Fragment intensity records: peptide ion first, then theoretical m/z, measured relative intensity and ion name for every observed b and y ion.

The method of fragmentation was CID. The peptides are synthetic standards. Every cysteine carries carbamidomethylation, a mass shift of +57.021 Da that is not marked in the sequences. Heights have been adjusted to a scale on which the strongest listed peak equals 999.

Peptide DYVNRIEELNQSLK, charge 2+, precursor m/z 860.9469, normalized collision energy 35
260.20|15[y2+] 279.10|17[b2+]
347.23|52[y3+] 378.17|7[b3+]
416.23|1[y7++] 445.72|3[b7++]
475.29|23[y4+] 492.21|6[b4+]
510.24|13[b8++] 537.30|17[y9++]
566.79|16[b9++] 589.33|88[y5+]
615.35|19[y10++] 623.81|11[b10++]
648.31|80[b5+] 672.37|28[y11++]
687.84|45[b11++] 702.41|132[y6+]
731.35|41[b12++] 761.39|75[b6+]
787.89|14[b13++] 803.43|999[y13++]
831.46|143[y7+] 890.44|201[b7+]
960.50|63[y8+] 1019.48|251[b8+]
1073.58|57[y9+] 1132.56|218[b9+]
1229.68|23[y10+] 1246.61|118[b10+]
1343.73|13[y11+] 1374.66|73[b11+]
1442.80|6[y12+] 1461.70|65[b12+]
1574.78|74[b13+]

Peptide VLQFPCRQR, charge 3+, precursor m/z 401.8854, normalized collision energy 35
152.09|1[y2++] 175.12|8[y1+]
213.16|95[b2+] 230.14|1[y3++]
303.18|1[y2+] 310.16|4[y4++]
341.22|23[b3+] 358.68|17[y5++]
432.22|99[y6++] 451.24|1[b7++]
459.28|1[y3+] 488.29|34[b4+]
496.25|999[y7++] 515.27|1[b8++]
552.79|128[y8++] 585.34|1[b5+]
619.31|1[y4+] 716.36|1[y5+]
745.37|1[b6+]

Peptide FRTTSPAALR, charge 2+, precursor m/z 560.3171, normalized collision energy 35
175.12|226[y1+] 264.17|7[y5++]
288.20|54[y2+] 297.16|4[b5++]
304.18|203[b2+] 358.21|8[y7++]
359.24|35[y3+] 381.20|30[b7++]
405.22|46[b3+] 416.72|92[b8++]
430.28|58[y4+] 473.26|51[b9++]
486.78|146[y9++] 506.27|64[b4+]
593.30|83[b5+] 614.36|200[y6+]
690.36|23[b6+] 715.41|302[y7+]
761.39|161[b7+] 816.46|999[y8+]
832.43|457[b8+] 945.52|523[b9+]
972.56|65[y9+]

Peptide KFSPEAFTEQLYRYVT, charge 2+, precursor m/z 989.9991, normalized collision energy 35
276.17|3[b2+] 363.20|29[b3+]
382.20|3[y3+] 460.26|3[b4+]
519.25|2[b9++] 536.28|2[y8++]
538.30|70[y4+] 583.28|5[b10++]
589.30|32[b5+] 660.34|31[b6+]
701.36|110[y5+] 721.35|10[b12++]
760.38|3[y12++] 799.40|148[b13++]
807.40|52[b7+] 814.45|66[y6+]
852.42|6[y14++] 880.94|152[b14++]
908.45|70[b8+] 930.47|999[b15++]
942.50|110[y7+] 1037.49|53[b9+]
1071.55|74[y8+] 1165.55|27[b10+]
1172.59|169[y9+] 1278.64|42[b11+]
1319.66|124[y10+] 1390.70|108[y11+]
1441.70|35[b12+] 1519.74|18[y12+]
1597.80|5[b13+] 1616.80|209[y13+]
1703.83|109[y14+] 1760.86|1[b14+]
1850.90|32[y15+] 1859.93|1[b15+]

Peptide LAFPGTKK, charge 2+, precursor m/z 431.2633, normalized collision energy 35
147.11|20[y1+] 185.13|266[b2+]
217.14|6[y4++] 265.67|21[y5++]
275.21|7[y2+] 332.20|158[b3+]
339.20|642[y6++] 358.21|3[b7++]
374.72|116[y7++] 376.26|8[y3+]
433.28|1[y4+] 486.27|2[b5+]
530.33|999[y5+] 587.32|12[b6+]
677.40|720[y6+] 715.41|23[b7+]
748.44|118[y7+]

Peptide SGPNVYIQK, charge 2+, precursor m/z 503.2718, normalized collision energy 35
145.06|1[b2+] 147.11|19[y1+]
242.11|15[b3+] 275.17|83[y2+]
276.16|8[y4++] 356.16|27[b4+]
382.72|2[y6++] 388.26|146[y3+]
431.25|999[y7++] 455.22|214[b5+]
459.76|91[y8++] 551.32|529[y4+]
618.29|73[b6+] 650.39|96[y5+]
731.37|118[b7+] 764.43|46[y6+]
859.43|84[b8+] 861.48|28[y7+]
918.50|2[y8+]

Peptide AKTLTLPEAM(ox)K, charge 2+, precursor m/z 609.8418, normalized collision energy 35
200.14|224[b2+] 258.16|14[b5++]
294.15|25[y2+] 296.14|6[y5++]
301.19|89[b3+] 363.23|2[b7++]
365.19|111[y3+] 403.21|3[y7++]
414.27|146[b4+] 427.75|2[b8++]
459.75|1[y8++] 463.27|16[b9++]
494.23|24[y4+] 510.28|6[y9++]
515.32|91[b5+] 536.79|9[b10++]
574.32|102[y10++] 591.28|999[y5+]
628.40|294[b6+] 704.36|364[y6+]
725.46|10[b7+] 805.41|600[y7+]
854.50|149[b8+] 918.50|354[y8+]
925.54|31[b9+] 1019.54|799[y9+]
1072.57|62[b10+] 1147.64|1[y10+]

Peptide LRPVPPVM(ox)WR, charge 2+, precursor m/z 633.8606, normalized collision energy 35
270.19|458[b2+] 282.19|6[b5++]
330.71|6[b6++] 361.20|46[y2+]
367.25|8[b3+] 401.21|104[y6++]
453.77|34[b8++] 466.31|116[b4+]
499.27|25[y8++] 508.23|11[y3+]
546.80|32[b9++] 563.37|20[b5+]
577.32|72[y9++] 607.30|55[y4+]
660.42|11[b6+] 704.35|15[y5+]
759.49|80[b7+] 801.41|197[y6+]
900.48|12[y7+] 906.52|66[b8+]
997.53|999[y8+] 1092.60|40[b9+]
1153.63|2[y9+]

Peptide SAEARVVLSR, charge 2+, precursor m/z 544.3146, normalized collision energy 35
159.08|14[b2+] 175.12|53[y1+]
258.13|3[b5++] 262.15|39[y2+]
288.12|23[b3+] 357.20|8[b7++]
359.16|11[b4+] 365.24|10[y6++]
375.24|70[y3+] 400.76|999[y7++]
457.26|15[b9++] 465.28|15[y8++]
474.30|116[y4+] 500.80|7[y9++]
515.26|53[b5+] 573.37|151[y5+]
614.33|22[b6+] 713.39|105[b7+]
729.47|2[y6+] 800.51|4[y7+]
826.48|114[b8+] 913.51|132[b9+]
929.55|2[y8+]

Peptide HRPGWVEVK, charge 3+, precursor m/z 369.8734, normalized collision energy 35
147.11|69[y1+] 147.59|69[b2++]
188.12|2[y3++] 196.11|1[b3++]
224.62|1[b4++] 237.65|2[y4++]
246.18|326[y2+] 294.17|83[b2+]
317.66|52[b5++] 330.69|3[y5++]
375.22|6[y3+] 391.22|2[b3+]
407.73|52[y7++] 431.72|999[b7++]
448.24|26[b4+] 474.29|17[y4+]
481.25|162[b8++] 485.78|47[y8++]
634.32|28[b5+] 660.37|1[y5+]
717.39|2[y6+] 733.39|23[b6+]
814.45|5[y7+] 862.43|26[b7+]

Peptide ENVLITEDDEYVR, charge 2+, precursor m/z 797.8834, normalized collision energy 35
244.09|11[b2+] 274.19|12[y2+]
343.16|65[b3+] 437.25|53[y3+]
456.25|92[b4+] 463.20|3[y7++]
513.72|1[y8++] 566.29|63[y4+]
569.33|177[b5+] 570.26|22[y9++]
626.81|19[y10++] 670.38|41[b6+]
676.34|24[y11++] 681.32|69[y5+]
733.36|8[y12++] 914.45|17[b8+]
925.39|172[y7+] 1026.44|999[y8+]
1029.47|15[b9+] 1139.52|344[y9+]
1158.52|31[b10+] 1252.61|173[y10+]
1321.58|15[b11+] 1351.67|24[y11+]
1420.65|41[b12+]

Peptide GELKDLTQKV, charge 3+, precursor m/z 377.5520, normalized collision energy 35
118.09|18[y1+] 123.59|1[y2++]
187.07|221[b2+] 214.63|4[b4++]
238.15|60[y4++] 246.18|13[y2+]
272.14|13[b5++] 294.69|15[y5++]
300.16|38[b3+] 328.68|60[b6++]
352.20|13[y6++] 374.24|4[y3+]
379.21|1[b7++] 416.25|150[y7++]
428.25|11[b4+] 443.24|4[b8++]
472.79|999[y8++] 475.29|122[y4+]
507.28|52[b9++] 537.31|12[y9++]
543.28|27[b5+] 588.37|3[y5+]
656.36|43[b6+] 703.40|5[y6+]
757.41|4[b7+] 831.49|1[y7+]
885.47|3[b8+]

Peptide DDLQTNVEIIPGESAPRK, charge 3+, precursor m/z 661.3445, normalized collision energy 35
231.06|55[b2+] 236.16|6[y4++]
303.21|8[y2+] 344.15|79[b3+]
344.19|79[y6++] 372.70|14[y7++]
400.27|26[y3+] 421.23|186[y8++]
471.30|47[y4+] 472.20|74[b4+]
477.77|69[y9++] 534.31|75[y10++]
558.34|65[y5+] 573.25|108[b5+]
598.84|218[y11++] 648.37|530[y12++]
687.29|44[b6+] 687.38|44[y6+]
705.39|318[y13++] 744.40|36[y7+]
755.91|999[y14++] 786.36|82[b7+]
819.94|729[y15++] 841.45|190[y8+]
915.41|30[b8+] 918.46|44[b17++]
934.00|50[y17++] 954.54|24[y9+]
1028.49|47[b9+] 1067.62|15[y10+]
1141.57|28[b10+] 1196.66|4[y11+]
1238.63|2[b11+] 1295.65|6[b12+]
1295.73|6[y12+] 1582.76|6[b15+]

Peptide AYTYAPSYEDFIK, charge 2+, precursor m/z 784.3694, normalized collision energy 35
235.11|8[b2+] 260.20|3[y2+]
336.16|59[b3+] 407.27|32[y3+]
451.22|1[y7++] 499.22|50[b4+]
499.75|50[y8++] 522.29|18[y4+]
535.26|22[y9++] 570.26|172[b5+]
616.80|9[y10++] 651.33|45[y5+]
667.31|119[b6+] 667.32|119[y11++]
748.85|10[y12++] 754.34|33[b7+]
814.40|44[y6+] 901.43|23[y7+]
917.40|28[b8+] 998.48|999[y8+]
1046.45|14[b9+] 1069.52|257[y9+]
1161.47|5[b10+] 1232.58|91[y10+]
1308.54|7[b11+] 1333.63|48[y11+]
1421.63|24[b12+]